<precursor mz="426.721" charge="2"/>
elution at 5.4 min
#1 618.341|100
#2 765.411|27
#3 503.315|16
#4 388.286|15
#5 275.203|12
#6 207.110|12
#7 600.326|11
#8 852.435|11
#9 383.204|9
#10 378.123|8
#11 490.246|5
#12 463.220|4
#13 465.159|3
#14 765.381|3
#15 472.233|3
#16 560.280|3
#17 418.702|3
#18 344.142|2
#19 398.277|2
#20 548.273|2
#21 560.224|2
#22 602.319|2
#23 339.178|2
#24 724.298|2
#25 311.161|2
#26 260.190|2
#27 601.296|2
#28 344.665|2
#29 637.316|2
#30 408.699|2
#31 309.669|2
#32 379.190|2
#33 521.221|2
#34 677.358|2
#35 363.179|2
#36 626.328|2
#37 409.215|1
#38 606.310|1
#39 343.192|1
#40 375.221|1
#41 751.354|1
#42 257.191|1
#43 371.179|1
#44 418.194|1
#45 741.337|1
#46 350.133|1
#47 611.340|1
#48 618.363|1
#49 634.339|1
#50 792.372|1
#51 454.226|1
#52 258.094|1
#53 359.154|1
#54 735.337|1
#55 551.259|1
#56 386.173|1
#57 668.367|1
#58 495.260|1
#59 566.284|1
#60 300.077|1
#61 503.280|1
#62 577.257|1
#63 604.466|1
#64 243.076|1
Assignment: SFDDLKK 90% / SFDDIKK 10%
Modifications: none
Monoisotopic mass: 851.4389 Da
Share of listed intensity explained: 73%
Bonds covered: 5 of 6
Order not fixed by the main ion series: none
Ions assigned, assuming the first: 207.110 a_2, 275.203 y_2, 309.669 y_5 2+, 344.142 int(DDL), 344.665 b_6-H2O 2+, 350.133 b_3, 383.204 y_6 2+, 388.286 y_3, 465.159 b_4, 472.233 int(DDLK), 503.315 y_4, 560.224 b_5-H2O, 600.326 y_5-H2O, 618.341 y_5, 765.411 y_6, 852.435 p

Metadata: Digestion enzyme: trypsin.